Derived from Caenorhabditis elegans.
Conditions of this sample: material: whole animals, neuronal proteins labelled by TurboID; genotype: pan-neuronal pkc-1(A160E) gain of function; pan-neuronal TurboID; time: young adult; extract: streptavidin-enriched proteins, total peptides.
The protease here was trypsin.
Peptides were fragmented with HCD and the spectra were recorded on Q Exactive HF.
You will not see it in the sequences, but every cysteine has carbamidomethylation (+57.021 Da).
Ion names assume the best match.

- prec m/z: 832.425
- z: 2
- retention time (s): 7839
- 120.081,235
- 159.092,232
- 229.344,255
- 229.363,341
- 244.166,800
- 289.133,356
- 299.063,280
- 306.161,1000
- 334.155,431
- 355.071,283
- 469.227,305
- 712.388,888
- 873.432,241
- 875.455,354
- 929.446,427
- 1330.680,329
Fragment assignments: 120.08 [immonium F], 159.09 [immonium W], 244.17 [y2], 306.16 [a2], 334.16 [b2], 469.23 [int PELE], 712.39 [y6], 875.46 [y7], 1330.68 [y11]
Call: WFIENVYPELEPK (highly likely)
Mods: none | Cleavages seen: 4 of 12 | Source protein: Probable N-acetylgalactosaminyltransferase 8 (gly-8, O45293) | Position in protein: 404-416 | Organism: Caenorhabditis elegans | Neutral mass: 1662.835 Da | Order taken from the database: W1-F2, I3-V6, P8-E11, P12-K13